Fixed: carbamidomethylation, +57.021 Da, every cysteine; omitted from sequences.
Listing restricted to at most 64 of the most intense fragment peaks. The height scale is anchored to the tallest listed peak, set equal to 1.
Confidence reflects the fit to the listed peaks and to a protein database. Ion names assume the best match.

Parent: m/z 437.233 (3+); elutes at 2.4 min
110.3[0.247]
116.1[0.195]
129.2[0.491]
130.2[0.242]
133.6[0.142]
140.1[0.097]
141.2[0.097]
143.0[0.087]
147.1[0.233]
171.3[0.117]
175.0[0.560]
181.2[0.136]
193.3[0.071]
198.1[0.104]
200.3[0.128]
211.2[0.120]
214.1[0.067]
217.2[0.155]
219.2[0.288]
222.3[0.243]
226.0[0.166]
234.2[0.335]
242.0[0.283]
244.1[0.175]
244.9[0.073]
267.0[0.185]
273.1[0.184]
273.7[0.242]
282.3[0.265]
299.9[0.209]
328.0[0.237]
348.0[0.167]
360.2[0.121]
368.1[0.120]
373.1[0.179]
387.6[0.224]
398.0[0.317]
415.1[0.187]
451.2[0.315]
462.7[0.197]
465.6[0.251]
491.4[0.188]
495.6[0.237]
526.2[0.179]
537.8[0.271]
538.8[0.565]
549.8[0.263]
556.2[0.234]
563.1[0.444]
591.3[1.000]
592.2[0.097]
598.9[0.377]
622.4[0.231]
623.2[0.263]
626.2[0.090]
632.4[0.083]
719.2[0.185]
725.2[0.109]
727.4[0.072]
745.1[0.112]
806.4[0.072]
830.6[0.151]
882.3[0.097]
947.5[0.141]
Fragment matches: 147.1 is y1 +K, 234.2 is y2 +S, 622.4 is y6, 360.2 is y7^2+ +P, 598.9 is y11^2+, 591.3 is b5, 947.5 is b9, 538.8 is b10^2+ +E, 129.2 is y1-18, 217.2 is y2-17, 592.2 is b5 13C
Ranking:
#1 ISRPHPSTAESK (confidence 90%)
#2 KMMISKSEDIK (confidence 10%)
Mods: none
Molecular formula: C55H92N18O19
Bonds covered: 6 of 11
Neutral mass: 1308.677 Da
Order not fixed by the main ion series: S2-H5, S7-A9

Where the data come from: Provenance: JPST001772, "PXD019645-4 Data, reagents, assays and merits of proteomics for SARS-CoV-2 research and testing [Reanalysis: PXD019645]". The protein sample was treated with trypsin for digestion. Spectra from Orbitrap Fusion Lumos. The fragment scans are low resolution (about ±0.5 m/z).